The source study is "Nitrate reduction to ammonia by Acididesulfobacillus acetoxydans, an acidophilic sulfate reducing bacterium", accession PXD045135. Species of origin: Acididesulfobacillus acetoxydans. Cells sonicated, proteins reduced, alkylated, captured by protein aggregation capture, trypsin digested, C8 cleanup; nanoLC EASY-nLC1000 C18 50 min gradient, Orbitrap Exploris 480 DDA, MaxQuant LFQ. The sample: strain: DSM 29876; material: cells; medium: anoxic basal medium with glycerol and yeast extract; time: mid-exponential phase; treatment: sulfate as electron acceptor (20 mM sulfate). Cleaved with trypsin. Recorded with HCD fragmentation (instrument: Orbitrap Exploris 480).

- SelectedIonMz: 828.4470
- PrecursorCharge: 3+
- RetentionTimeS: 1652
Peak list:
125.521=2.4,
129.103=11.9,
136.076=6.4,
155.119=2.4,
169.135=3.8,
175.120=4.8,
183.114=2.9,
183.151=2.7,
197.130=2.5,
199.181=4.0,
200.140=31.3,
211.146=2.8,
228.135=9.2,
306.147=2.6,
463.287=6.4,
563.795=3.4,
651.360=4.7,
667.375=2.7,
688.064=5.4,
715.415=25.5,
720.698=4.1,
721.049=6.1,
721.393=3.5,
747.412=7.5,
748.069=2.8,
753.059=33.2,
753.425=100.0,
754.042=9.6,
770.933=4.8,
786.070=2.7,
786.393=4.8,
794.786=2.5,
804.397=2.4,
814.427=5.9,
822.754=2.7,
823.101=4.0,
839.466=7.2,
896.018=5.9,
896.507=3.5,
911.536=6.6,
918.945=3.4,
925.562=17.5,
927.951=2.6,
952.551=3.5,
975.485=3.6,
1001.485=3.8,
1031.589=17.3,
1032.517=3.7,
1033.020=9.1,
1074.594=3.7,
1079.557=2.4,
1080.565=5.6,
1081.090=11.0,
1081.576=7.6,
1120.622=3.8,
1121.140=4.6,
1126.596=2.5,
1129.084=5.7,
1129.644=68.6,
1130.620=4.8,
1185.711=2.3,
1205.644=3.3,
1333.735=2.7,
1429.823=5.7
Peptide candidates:
- LLPPIITENYGQW[Oxidation]KYHEIPR: 35%
Peak labels: [(753.059, "y18^3+"), (136.076, "imm Y"), (814.427, "y6"), (1129.084, "y18^2+"), (1080.565, "y17^2+"), (175.120, "y1"), (651.360, "y5"), (199.181, "a2"), (975.485, "y15^2+"), (563.795, "y8-18^2+"), (918.945, "y14^2+"), (1126.596, "y8-18")]